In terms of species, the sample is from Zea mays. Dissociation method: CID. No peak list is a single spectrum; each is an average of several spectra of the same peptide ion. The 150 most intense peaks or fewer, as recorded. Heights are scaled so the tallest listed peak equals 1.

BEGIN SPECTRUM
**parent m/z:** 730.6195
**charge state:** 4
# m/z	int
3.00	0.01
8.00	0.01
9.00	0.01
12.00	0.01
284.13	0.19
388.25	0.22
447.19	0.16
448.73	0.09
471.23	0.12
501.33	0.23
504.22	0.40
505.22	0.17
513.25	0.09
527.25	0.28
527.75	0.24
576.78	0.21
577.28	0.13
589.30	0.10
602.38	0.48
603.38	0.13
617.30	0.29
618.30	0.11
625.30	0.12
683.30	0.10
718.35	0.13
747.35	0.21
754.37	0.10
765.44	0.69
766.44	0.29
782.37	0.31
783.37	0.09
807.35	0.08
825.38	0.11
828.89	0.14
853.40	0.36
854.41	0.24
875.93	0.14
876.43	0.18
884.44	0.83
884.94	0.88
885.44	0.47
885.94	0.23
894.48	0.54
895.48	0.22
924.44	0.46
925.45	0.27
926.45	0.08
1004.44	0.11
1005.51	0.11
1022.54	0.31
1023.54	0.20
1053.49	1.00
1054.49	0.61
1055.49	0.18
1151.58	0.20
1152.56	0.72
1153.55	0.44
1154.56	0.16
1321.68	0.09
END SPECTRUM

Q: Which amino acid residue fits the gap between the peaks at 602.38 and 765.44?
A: Gap: 163.06 | Match: tyrosine (Y) | Residue mass: 163.06

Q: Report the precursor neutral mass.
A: (m/z − 1.00728) × 4 = 2918.449 Da.

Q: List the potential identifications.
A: VFSHPDVAAEVPWYGIEQEYTLLQK
How sure: almost certain
Other candidates: -

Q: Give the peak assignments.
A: PW internal (284.13), y3 (388.25), PWY internal (447.19), b4 (471.23), y4 (501.33), PWYG internal (504.22), PWYG internal M+1 (505.22), b10 2+ (527.25), b10 2+ M+1 (527.75), b11 2+ (576.78), b11 2+ M+1 (577.28), y5 (602.38), y5 M+1 (603.38), PWYGI internal (617.30), PWYGI internal M+1 (618.30), b12 2+ (625.30), b6 (683.30), b13 2+ (718.35), a7 (754.37), y6 (765.44), y6 M+1 (766.44), b7 (782.37), b7 M+1 (783.37), b8 (853.40), b8 M+1 (854.41), y14 2+ (884.44), y14 2+ M+1 (884.94), y14 2+ M+2 (885.44), y14 2+ M+3 (885.94), y7 (894.48), y7 M+1 (895.48), b9 (924.44), b9 M+1 (925.45), b9 M+2 (926.45), y8-NH3 (1005.51), y8 (1022.54), y8 M+1 (1023.54), b10 (1053.49), b10 M+1 (1054.49), b10 M+2 (1055.49), y9 (1151.58), b11 (1152.56), b11 M+1 (1153.55), b11 M+2 (1154.56), y11 (1321.68)

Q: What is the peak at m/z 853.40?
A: m/z 853.40 = b8; the first 8 residues (VFSHPDVA), charge 1+.

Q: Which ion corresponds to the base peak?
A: m/z 1053.49: b10, the first 10 residues (VFSHPDVAAE), charge 1+.